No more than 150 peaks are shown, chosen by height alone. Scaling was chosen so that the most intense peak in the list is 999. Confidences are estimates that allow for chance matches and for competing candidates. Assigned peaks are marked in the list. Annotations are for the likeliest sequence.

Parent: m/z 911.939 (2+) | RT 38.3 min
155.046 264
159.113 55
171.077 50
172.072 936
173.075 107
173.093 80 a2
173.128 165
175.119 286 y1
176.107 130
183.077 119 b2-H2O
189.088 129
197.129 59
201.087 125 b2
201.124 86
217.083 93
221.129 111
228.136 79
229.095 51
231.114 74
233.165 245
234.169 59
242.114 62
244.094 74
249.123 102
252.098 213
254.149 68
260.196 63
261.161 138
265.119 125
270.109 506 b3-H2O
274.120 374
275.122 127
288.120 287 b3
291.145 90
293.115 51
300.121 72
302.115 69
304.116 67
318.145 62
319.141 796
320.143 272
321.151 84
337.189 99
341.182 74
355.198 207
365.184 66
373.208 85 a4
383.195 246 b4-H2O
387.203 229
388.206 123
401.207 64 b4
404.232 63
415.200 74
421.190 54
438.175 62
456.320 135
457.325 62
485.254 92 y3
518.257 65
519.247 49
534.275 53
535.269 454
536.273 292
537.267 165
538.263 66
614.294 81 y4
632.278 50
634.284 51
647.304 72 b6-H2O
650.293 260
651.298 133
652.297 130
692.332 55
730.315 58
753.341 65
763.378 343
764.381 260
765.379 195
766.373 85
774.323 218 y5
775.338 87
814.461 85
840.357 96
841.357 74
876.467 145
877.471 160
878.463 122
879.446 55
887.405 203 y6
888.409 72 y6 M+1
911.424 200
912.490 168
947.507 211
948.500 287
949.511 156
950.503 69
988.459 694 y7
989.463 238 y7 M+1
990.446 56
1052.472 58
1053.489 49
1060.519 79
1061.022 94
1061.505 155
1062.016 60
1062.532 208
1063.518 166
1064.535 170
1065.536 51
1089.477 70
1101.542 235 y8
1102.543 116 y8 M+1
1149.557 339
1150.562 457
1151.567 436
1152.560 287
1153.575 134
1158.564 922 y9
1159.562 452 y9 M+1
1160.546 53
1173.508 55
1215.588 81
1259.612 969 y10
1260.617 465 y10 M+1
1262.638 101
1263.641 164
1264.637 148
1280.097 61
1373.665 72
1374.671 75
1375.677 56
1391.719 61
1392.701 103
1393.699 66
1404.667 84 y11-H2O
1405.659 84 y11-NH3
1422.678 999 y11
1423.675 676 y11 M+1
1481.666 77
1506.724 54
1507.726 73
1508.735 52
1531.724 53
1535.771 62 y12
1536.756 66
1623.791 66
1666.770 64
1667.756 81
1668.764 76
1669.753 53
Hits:
1. EASIYTGITLC(+57.02)EYFR	0.99
Calculated mass: 1821.8607 Da
Share of listed intensity explained: 34%
Cleavages seen: 12 of 14
Precursor neutral mass: 1821.863 Da
Order not fixed by the main ion series: E1-A2, Y13-F14

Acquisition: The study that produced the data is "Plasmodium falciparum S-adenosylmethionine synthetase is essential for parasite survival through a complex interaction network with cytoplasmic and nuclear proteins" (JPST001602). For digestion, trypsin was used. These are HCD spectra.